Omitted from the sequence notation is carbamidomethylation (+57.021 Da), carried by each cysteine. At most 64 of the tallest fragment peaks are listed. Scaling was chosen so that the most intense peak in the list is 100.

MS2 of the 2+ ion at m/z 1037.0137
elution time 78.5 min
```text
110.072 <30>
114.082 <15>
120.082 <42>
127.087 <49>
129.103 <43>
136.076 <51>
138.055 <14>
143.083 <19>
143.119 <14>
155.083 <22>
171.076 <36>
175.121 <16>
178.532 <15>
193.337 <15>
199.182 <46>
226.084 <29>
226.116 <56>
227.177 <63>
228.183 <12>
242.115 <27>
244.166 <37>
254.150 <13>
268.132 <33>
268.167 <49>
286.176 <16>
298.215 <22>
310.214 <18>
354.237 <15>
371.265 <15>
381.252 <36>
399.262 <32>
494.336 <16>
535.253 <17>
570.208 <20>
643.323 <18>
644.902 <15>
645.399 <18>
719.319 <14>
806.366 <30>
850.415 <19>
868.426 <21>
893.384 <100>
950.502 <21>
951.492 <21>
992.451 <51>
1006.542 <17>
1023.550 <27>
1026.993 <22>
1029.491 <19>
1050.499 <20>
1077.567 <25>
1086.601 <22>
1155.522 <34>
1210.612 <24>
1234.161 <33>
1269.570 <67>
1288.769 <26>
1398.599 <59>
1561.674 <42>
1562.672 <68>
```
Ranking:
1. LLATLYENYVSSSSDDAPK | near certain
Mass error: +8.6 ppm
Bond coverage: 12 of 18
Protein's organism: Pogona vitticeps
Observed mass: 2072.013 Da
Residues whose order the peaks leave open: S13-A17, P18-K19
Peak assignments: 244.166: y2, 719.319: y7, 806.366: y8, 893.384: y9, 992.451: y10, 1155.522: y11, 1269.570: y12, 1398.599: y13, 1561.674: y14, 227.177: b2, 298.215: b3, 399.262: b4, 129.103: y1-H2O, 381.252: b4-H2O, 494.336: b5-H2O, 199.182: a2, 371.265: a4, 268.167: internal LAT-H2O, 286.176: internal LAT, 136.076: immonium Y, 1562.672: y14 iso1

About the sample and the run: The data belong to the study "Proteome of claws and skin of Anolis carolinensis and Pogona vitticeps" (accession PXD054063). Species listed for the study: Anolis carolinensis and Pogona vitticeps. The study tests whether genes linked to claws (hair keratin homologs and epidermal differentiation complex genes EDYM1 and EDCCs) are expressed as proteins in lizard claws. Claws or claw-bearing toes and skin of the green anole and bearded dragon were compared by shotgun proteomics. Conditions of this sample: material: back skin. Protein digestion was performed with trypsin. How were the spectra acquired? On Orbitrap Exploris 480, using HCD.